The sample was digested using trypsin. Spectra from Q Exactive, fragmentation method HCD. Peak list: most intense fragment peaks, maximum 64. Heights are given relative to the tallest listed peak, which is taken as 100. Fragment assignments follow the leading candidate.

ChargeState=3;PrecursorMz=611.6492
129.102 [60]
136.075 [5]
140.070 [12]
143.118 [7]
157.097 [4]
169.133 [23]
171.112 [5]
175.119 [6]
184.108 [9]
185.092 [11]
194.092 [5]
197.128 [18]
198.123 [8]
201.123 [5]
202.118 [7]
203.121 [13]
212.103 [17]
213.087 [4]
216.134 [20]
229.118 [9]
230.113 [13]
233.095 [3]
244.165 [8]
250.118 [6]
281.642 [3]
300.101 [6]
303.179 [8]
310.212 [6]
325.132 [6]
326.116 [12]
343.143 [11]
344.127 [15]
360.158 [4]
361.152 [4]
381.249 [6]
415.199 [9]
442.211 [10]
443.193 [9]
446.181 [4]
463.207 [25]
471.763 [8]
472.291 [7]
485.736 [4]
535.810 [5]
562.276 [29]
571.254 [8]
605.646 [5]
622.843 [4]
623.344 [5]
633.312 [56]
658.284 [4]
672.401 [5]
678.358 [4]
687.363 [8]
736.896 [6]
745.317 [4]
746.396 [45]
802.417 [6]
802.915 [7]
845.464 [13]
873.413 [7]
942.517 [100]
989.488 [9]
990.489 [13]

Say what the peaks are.
143.118: internal-AV-CO
169.133: internal-PV-CO
171.112: internal-AV
175.119: y1
197.128: internal-PV
198.123: internal-SK-H2O
201.123: internal-VE-CO
202.118: a2
212.103: b2-H2O
213.087: b2-NH3
216.134: internal-SK
229.118: internal-VE
230.113: b2
233.095: internal-TM
281.642: y5(2+)
303.179: y3
310.212: internal-PVI
343.143: b3-H2O
344.127: b3-NH3
360.158: internal-MVE
361.152: b3
381.249: internal-PVIA
442.211: b4-H2O
443.193: b4-NH3
446.181: y4-NH3
463.207: y4
471.763: y9(2+)
485.736: b9-H2O(2+)
535.810: y10(2+)
562.276: y5
571.254: b5-H2O
605.646: prec-H2O(3+)
622.843: y12(2+)
623.344: y12(2+)+i
633.312: y6
658.284: b6-H2O
678.358: y13-H2O(2+)
687.363: y13(2+)
736.896: y14(2+)
745.317: b7-H2O
746.396: y7
802.417: y15(2+)
802.915: y15(2+)+i
845.464: y8
873.413: b8-H2O
942.517: y9

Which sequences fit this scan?
QTMVESSKPVIAVC[Carbamidomethyl]AGR
Confidence: almost certain, 99%
Could also be: none in contention

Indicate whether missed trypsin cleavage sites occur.
No.